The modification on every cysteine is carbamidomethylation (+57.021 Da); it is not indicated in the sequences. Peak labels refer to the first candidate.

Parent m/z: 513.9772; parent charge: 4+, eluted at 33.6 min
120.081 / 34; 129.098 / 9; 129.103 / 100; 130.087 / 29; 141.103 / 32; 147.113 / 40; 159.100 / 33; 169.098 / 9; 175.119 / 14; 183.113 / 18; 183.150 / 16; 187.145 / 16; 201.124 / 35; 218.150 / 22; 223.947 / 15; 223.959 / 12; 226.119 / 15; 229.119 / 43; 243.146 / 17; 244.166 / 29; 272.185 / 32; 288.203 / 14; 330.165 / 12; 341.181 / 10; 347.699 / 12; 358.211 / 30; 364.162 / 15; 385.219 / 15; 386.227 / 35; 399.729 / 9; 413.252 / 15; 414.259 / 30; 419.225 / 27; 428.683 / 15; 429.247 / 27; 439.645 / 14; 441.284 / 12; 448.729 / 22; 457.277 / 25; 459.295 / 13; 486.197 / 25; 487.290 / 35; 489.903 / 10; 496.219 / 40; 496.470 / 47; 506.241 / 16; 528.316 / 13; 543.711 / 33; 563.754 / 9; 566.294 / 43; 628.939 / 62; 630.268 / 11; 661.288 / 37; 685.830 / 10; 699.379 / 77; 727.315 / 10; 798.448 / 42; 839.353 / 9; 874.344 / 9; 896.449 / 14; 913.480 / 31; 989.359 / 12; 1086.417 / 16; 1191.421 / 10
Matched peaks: 147.113 is y1 +K | 218.150 is y2 +A | 419.225 is y4 +SN | 566.294 is y5 +F | 347.699 is y6 2+ +K | 896.449 is y8 +SD | 448.729 is y8 2+ | 506.241 is y9 2+ +D | 563.754 is y10 2+ +D | 628.939 is y16 3+ | 661.288 is y17 3+ +P | 496.219 is y17 4+ | 169.098 is b2 +AP | 129.103 is y1-H2O | 130.087 is y1-NH3 | 201.124 is y2-NH3 | 141.103 is a2 | 727.315 is internal PWRGDD | 120.081 is immonium F | 496.470 is y17 4+ isotope
Top candidate: APWRGDDEDDSDKFSNAK
Posterior probability: 99%
Chemical formula: C86H125N25O34
Precursor error: -1.2 ppm
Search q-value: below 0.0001
Precursor neutral mass: 2051.880 Da
Residues the ladder does not order: W3-E8, S11-D12, S15-N16

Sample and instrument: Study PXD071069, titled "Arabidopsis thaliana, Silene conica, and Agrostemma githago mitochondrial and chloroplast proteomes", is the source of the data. The sample: organism: Arabidopsis thaliana; strain: Col-0; material: purified chloroplasts from rosette leaves; time: about 9 weeks after sowing; medium: potting mix, short day (10 h light); extract: PreOmics iST lysis, S-trap tryptic digest. The proteins were cleaved with trypsin. Acquisition: HCD on Q Exactive HF.